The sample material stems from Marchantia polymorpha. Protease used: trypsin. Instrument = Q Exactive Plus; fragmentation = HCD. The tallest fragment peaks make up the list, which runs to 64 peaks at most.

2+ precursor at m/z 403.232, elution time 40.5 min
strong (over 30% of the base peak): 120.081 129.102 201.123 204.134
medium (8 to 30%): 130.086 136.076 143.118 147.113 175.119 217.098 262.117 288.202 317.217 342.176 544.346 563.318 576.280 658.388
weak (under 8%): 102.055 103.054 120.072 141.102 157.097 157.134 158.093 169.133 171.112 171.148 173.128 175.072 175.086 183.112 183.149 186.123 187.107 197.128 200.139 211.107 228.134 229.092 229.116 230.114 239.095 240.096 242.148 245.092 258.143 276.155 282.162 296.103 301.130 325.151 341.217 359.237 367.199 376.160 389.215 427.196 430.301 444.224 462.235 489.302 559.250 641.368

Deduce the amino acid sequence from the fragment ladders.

The precursor at m/z 403.232, charge 2+, has a neutral mass of 804.449 Da.

Series: y; read from: C-terminus; start: water plus a proton (19.018):
y1 147.113: +128.095 = K
y2 204.134: +57.021 = G
y3 317.217: +113.083 = L/I
y4 430.301: +113.084 = L/I
y5 544.346: +114.045 = N
y6 658.388: +114.042 = N
Step from the last y ion to MH+: 147.07 = F

Series: b; read from: N-terminus; start: a proton (1.007):
b2 262.117: +261.110 = a gap, perhaps F + N
b3 376.160: +114.043 = N

The spectrum is assigned to FNNLIGK, calculated mass 804.449 Da. The steps do not tell L from I, so the letters chosen there are not shown by the ladders.

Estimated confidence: very strong, 99%
Peak annotations:
120.081 → imm. F
129.102 → y1-H2O
130.086 → y1-NH3
143.118 → int. IG-CO
147.113 → y1
171.112 → int. IG
186.123 → y2-H2O
187.107 → y2-NH3
200.139 → int. NL-CO
204.134 → y2
228.134 → int. NL
229.092 → int. NN
245.092 → b2-NH3
262.117 → b2
317.217 → y3
341.217 → int. NLI
342.176 → int. NNL
376.160 → b3
430.301 → y4
544.346 → y5
641.368 → y6-NH3
658.388 → y6